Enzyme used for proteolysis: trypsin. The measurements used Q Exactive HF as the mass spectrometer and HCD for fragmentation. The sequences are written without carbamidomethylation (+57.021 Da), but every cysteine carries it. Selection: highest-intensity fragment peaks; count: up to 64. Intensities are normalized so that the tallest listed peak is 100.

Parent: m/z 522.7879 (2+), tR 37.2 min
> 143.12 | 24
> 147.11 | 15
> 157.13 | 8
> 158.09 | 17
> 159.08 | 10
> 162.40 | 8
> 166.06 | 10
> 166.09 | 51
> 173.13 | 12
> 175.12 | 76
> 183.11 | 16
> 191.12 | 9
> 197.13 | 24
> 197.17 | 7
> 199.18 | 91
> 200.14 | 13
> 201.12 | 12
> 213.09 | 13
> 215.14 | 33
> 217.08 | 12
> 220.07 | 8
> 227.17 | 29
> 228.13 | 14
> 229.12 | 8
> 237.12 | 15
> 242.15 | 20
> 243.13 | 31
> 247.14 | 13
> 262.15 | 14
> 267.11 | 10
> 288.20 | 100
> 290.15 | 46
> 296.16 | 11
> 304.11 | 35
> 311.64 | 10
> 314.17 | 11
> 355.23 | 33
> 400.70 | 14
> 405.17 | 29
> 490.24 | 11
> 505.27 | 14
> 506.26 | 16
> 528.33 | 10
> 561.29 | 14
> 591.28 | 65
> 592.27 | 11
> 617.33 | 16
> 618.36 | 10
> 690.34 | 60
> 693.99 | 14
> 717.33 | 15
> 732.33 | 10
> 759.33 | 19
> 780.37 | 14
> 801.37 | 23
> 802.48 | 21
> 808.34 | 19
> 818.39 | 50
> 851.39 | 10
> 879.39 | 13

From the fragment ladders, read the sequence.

With a charge of 2+, the precursor at m/z 522.7879 amounts to 1043.561 Da as a neutral molecule.

Here is the y series, read from the C-terminus and starting from water plus a proton (19.018):
y1 175.12: +156.10 = R
y2 290.15: +115.03 = D
y3 405.17: +115.02 = D
y5 591.28: +186.11 = a mass that would fit S + V
y6 690.34: +99.06 = V
y7 818.39: +128.05 = Q
Going from the last y ion to the whole peptide (MH+): 226.18 = tentatively L/I + L/I

b ions: N-terminus first, starting mass one proton (1.007):
b2 227.17: +226.16 = tentatively L/I + L/I
b3 355.23: +128.06 = Q

Putting the steps together: <226.16>QV<186.11>DDR. This is not a full sequence.

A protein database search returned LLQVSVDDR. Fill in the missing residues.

- LL: calculated 226.168, observed 226.16
- SV: calculated 186.100, observed 186.11
Total: 1043.561 Da calculated, 1043.561 Da from the precursor.

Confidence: very strong
Labelled peaks: 158.09 is y1-NH3; 175.12 is y1; 199.18 is a2; 227.17 is b2; 290.15 is y2; 355.23 is b3; 400.70 is y7-H2O^2; 405.17 is y3; 591.28 is y5; 690.34 is y6; 801.37 is y7-NH3; 818.39 is y7